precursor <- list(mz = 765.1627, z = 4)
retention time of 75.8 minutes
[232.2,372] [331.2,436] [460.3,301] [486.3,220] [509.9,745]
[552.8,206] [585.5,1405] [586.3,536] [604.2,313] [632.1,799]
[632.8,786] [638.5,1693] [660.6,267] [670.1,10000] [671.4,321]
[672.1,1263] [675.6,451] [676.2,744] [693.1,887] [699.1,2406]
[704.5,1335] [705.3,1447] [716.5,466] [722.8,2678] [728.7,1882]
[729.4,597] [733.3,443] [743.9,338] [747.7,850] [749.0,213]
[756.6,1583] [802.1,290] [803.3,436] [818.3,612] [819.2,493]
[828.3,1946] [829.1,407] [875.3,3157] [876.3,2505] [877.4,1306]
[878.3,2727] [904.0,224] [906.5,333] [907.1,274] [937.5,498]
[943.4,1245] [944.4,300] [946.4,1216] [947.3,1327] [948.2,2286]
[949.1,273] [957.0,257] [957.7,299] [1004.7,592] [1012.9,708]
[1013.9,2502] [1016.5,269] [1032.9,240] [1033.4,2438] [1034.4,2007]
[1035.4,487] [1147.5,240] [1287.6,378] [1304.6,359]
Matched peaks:
  875.3 y8
  1033.4 y10
  1034.4 y10 isotope
  828.3 b12++
  728.7 b10++
  704.5 y6
  672.1 b9++
  946.4 y9
  818.3 y7
  937.5 b5-H2O
  331.2 y3
  1287.6 y13-NH3
  232.2 y2
  1304.6 y13
  460.3 y4
  802.1 y16++
  1016.5 y10-NH3
Suggested sequence: (tmt)-AK(tmt)PISDSNAIAQVGTISAGNDEEVGR, very high
Chemical formula: C123[13C]8H219N35[15N]2O46
Share of listed intensity explained: 27%
Bond coverage: 12 of 25
Measured neutral mass: 3056.622 Da
Order taken from the database: A1-A9, A11-Q12, G14-I16, D21-E22, G25-R26

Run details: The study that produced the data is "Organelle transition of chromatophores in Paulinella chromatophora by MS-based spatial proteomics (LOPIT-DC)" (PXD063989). In terms of species, the sample is from Paulinella chromatophora. Sample details: material: cells; channels: 10 differential centrifugation fractions plus whole cell lysate. Digestion: trypsin. Which instrument and fragmentation? Orbitrap Fusion Lumos and CID. Low-resolution MS/MS; allow 0.5 m/z on fragment masses.